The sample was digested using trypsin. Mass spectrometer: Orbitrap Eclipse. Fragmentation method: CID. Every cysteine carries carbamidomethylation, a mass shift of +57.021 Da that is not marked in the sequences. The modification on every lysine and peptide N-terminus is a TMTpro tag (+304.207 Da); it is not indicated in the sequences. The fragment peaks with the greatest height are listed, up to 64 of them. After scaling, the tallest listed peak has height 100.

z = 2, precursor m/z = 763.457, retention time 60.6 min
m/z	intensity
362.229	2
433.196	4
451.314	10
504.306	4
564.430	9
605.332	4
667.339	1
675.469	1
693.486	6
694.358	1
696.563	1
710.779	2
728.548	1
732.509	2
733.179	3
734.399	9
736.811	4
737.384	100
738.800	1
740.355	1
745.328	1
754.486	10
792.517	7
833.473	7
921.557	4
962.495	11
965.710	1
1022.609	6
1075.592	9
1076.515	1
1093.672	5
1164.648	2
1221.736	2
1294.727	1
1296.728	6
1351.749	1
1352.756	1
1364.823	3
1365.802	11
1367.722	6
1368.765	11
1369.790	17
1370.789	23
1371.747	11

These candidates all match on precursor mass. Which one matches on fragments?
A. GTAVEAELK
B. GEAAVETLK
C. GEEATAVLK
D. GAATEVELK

Result: D, GAATEVELK. The matched b and y ions number 6 for A, 5 for B, 5 for C and 12 for D.

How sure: 99%
Peak assignments: y1 at 451.314; y4 at 792.517; y5 at 921.557; y6 at 1022.609; y7 at 1093.672; y8 at 1164.648; b1 at 362.229; b3 at 504.306; b5 at 734.399; b6 at 833.473; b7 at 962.495; b8 at 1075.592